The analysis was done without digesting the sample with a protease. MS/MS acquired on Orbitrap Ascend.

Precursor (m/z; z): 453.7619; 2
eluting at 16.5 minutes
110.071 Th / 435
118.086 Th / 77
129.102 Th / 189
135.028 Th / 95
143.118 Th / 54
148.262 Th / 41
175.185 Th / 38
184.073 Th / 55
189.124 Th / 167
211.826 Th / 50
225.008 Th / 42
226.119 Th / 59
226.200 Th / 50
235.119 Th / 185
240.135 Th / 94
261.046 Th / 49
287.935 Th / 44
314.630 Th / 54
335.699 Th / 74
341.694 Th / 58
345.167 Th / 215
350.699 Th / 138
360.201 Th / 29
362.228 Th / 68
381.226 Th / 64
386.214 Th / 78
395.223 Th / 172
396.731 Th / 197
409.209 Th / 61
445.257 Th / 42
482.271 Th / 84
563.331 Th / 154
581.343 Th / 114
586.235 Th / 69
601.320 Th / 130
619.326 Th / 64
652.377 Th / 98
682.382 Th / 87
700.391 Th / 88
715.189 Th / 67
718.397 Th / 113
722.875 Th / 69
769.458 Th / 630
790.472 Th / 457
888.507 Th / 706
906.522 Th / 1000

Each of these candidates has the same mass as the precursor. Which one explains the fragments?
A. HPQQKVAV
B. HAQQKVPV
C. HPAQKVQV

Candidate A: HPQQKVAV.

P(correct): 98%
Marked peaks: 110.07: H immonium, 118.09: y1, 189.12: y2, 235.12: b2, 345.17: b3-H2O, 350.70: b6-H2O++, 386.21: b7-H2O++, 395.22: b7++, 482.27: internal PQQK, 581.34: internal PQQKV, 601.32: b5-H2O, 619.33: b5, 652.38: internal PQQKVA, 700.39: b6-H2O, 718.40: b6, 769.46: y7, 906.52: parent